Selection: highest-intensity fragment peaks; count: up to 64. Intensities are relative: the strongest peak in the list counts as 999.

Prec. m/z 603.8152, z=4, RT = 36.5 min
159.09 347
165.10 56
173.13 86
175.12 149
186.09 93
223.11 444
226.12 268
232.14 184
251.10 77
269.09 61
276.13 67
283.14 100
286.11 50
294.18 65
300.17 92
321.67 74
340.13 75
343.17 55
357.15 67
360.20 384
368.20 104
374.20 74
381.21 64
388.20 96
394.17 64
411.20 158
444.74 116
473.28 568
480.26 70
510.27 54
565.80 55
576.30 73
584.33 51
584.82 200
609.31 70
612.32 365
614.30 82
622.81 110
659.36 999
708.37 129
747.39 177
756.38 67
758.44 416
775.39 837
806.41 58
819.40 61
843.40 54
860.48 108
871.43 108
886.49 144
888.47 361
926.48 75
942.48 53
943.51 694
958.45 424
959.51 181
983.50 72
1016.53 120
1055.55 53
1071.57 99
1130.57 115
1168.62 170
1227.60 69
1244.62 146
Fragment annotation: y1 at 175.12, y2 at 232.14, y3 at 360.20, y4 at 473.28, y5 at 659.36, y7 at 886.49, y8 at 943.51, y9 at 1071.57, y10 at 1168.62, y10++ at 584.82, b3 at 368.20, b5 at 612.32, b6 at 775.39, b6++ at 388.20, b7 at 888.47, b7++ at 444.74, b8 at 959.51, b8++ at 480.26, b9 at 1016.53, b10 at 1130.57, b10++ at 565.80, b11 at 1244.62, b11++ at 622.81, y3-NH3 at 343.17, y5-NH3++ at 321.67, y8-NH3 at 926.48, y10-NH3++ at 576.30, b8-NH3 at 942.48, b11-NH3 at 1227.60, b11-NH3++ at 614.30, b15-NH3++ at 819.40, a5 at 584.33, a6 at 747.39, a7 at 860.48, internal-QG at 186.09, internal-PQ at 226.12, internal-PQG at 283.14, internal-GNN at 286.11, internal-AGNN at 357.15, internal-PQGQ at 411.20, internal-PQGQV at 510.27, Imm-W at 159.09
Ranked matches:
* NPRPFYLAGNNPQGQVWLQGR (confidence 99%)
Molecular formula: C109H162N34O29
Precursor mass error: +2.9 ppm
Explained intensity: 76%
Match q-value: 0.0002
Order not fixed by the main ion series: N1-R3, P4-F5, Q15-V16

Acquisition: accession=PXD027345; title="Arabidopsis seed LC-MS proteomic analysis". Biological source: Arabidopsis thaliana. The sample: strain: Columbia-0; material: germinating seeds; genotype: wild type; extract: total protein, chloroform/methanol precipitation, tryptic digest. Protein cleavage by trypsin. MS2 spectra: HCD, acquired on Q Exactive HF.